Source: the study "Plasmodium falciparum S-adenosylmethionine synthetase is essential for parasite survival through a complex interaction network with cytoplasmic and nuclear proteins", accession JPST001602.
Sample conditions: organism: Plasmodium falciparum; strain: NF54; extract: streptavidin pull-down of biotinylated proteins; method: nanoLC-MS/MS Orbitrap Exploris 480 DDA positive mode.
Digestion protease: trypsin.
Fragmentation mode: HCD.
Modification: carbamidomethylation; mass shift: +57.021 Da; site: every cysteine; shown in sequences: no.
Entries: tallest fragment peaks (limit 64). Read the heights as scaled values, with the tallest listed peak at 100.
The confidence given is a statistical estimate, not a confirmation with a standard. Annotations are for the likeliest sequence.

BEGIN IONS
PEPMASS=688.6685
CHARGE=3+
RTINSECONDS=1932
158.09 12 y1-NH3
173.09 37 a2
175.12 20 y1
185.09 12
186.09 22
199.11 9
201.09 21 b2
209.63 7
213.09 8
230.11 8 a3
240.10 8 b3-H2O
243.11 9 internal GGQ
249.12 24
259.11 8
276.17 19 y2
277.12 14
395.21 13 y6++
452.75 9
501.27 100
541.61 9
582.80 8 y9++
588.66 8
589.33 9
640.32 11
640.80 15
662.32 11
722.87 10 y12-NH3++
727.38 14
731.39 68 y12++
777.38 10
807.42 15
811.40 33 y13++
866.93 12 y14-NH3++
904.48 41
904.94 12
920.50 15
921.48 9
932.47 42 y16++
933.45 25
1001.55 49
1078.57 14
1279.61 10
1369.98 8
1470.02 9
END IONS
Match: AEGGQCPSLLFDLRDETR (90%)
Elemental formula: C86H138N26O31S | Backbone bonds with an ion: 7 of 17 | Precursor neutral mass: 2062.984 Da